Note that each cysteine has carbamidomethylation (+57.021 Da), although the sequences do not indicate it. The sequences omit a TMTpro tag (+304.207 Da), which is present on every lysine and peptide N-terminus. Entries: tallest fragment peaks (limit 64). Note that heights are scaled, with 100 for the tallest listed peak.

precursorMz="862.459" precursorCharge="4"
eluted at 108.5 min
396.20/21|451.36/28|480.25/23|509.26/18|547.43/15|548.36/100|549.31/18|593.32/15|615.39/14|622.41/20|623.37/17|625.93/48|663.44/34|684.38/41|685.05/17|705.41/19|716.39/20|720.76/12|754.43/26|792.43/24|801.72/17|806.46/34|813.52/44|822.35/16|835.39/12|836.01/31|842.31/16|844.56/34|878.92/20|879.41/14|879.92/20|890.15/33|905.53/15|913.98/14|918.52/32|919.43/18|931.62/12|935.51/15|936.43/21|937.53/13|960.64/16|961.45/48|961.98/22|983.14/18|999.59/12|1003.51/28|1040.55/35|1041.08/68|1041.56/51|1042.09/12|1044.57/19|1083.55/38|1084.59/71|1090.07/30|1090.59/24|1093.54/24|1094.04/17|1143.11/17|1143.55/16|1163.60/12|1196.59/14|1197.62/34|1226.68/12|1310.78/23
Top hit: TDALTLDSFVDEGGTLFVVGEAIEDPK
Conf.: secure
Could also be: n/a
Calculated mass: 3445.8001 Da; Matched intensity: 40%; Cleavages seen: 17 of 26; Source protein: TraD/TraG TraM recognition site domain-containing protein (KY5_3841, A0A291QAX2); Organism: Streptomyces formicae; Stretches of unproven order: T1-L4, L6-S8, G14-T15, F17-V18, G20-A22
What each peak is:
396.20/21 (none)|451.36/28 (y1)|480.25/23 (none)|509.26/18 (none)|547.43/15 (none)|548.36/100 (y2)|549.31/18 (y2 M+1)|593.32/15 (none)|615.39/14 (none)|622.41/20 (none)|623.37/17 (none)|625.93/48 (none)|663.44/34 (y3)|684.38/41 (none)|685.05/17 (none)|705.41/19 (b4)|716.39/20 (none)|720.76/12 (none)|754.43/26 (y11^2)|792.43/24 (y4)|801.72/17 (none)|806.46/34 (b5)|813.52/44 (none)|822.35/16 (none)|835.39/12 (b13^2)|836.01/31 (none)|842.31/16 (none)|844.56/34 (none)|878.92/20 (none)|879.41/14 (none)|879.92/20 (none)|890.15/33 (y14^2)|905.53/15 (y5)|913.98/14 (b15^2)|918.52/32 (y15^2)|919.43/18 (none)|931.62/12 (none)|935.51/15 (none)|936.43/21 (none)|937.53/13 (none)|960.64/16 (none)|961.45/48 (b16-H2O^2)|961.98/22 (none)|983.14/18 (y16^2)|999.59/12 (none)|1003.51/28 (none)|1040.55/35 (y17^2)|1041.08/68 (none)|1041.56/51 (none)|1042.09/12 (none)|1044.57/19 (none)|1083.55/38 (none)|1084.59/71 (b18-H2O^2)|1090.07/30 (y18^2)|1090.59/24 (none)|1093.54/24 (b18^2)|1094.04/17 (none)|1143.11/17 (b19^2)|1143.55/16 (none)|1163.60/12 (y19^2)|1196.59/14 (none)|1197.62/34 (none)|1226.68/12 (none)|1310.78/23 (none)

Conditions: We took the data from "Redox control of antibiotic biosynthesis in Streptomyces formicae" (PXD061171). Species: Streptomyces formicae. Recorded for this sample: material: whole-cell biomass; medium: SFM agar; time: 5 days growth. The protease here was trypsin. Data were collected with CID fragmentation on Orbitrap Eclipse. The fragment scans are low resolution (about ±0.5 m/z).